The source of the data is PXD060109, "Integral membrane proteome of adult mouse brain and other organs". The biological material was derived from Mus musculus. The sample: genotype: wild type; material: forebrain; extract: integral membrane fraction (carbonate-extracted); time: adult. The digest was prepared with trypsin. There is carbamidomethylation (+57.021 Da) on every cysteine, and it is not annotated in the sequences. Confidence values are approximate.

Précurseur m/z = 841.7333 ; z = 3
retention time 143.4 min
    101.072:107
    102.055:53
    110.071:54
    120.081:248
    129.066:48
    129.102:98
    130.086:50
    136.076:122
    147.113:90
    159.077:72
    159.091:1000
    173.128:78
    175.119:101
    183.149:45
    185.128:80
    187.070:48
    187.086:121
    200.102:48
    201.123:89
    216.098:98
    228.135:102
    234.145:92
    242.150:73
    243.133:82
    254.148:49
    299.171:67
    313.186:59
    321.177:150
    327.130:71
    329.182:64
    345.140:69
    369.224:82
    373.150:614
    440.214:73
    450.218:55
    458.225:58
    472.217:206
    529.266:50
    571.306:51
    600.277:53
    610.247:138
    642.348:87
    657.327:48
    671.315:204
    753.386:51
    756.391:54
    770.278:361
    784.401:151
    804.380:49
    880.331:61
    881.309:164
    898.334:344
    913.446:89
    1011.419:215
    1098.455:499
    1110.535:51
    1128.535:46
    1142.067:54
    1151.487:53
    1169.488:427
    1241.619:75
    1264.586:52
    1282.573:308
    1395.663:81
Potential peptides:
1. DAWVQAIESQILASLQCCESSK, probability 99%
Protein match: Arf-GAP with GTPase, ANK repeat and PH domain-containing protein 2 (Agap2, Q3UHD9)
Species: Mus musculus
Order taken from the database: D1-A2, S9-Q10
Annotation: 101.072 -> immonium Q, 102.055 -> immonium E, 129.102 -> y1-H2O, 130.086 -> y1-NH3, 147.113 -> y1, 159.077 -> a2, 159.091 -> immonium W, 173.128 -> int(SL-CO), 185.128 -> int(AI), 187.070 -> b2, 200.102 -> int(QA), 201.123 -> int(SL), 216.098 -> int(SQ), 228.135 -> int(VQ), 234.145 -> y2, 242.150 -> int(QI), 243.133 -> int(IE), 299.171 -> int(VQA), 313.186 -> int(QAI), 321.177 -> y3, 327.130 -> int(ESQ-H2O), 329.182 -> int(SQI), 345.140 -> int(ESQ), 373.150 -> b3, 450.218 -> y4, 458.225 -> int(IESQ), 472.217 -> b4, 600.277 -> b5, 610.247 -> y5, 671.315 -> b6, 770.278 -> y6, 784.401 -> b7, 880.331 -> y7-H2O, 881.309 -> y7-NH3, 898.334 -> y7, 913.446 -> b8, 1011.419 -> y8, 1098.455 -> y9, 1110.535 -> b10-H2O, 1128.535 -> b10, 1151.487 -> y10-H2O, 1169.488 -> y10, 1241.619 -> b11, 1264.586 -> y11-H2O, 1282.573 -> y11, 1395.663 -> y12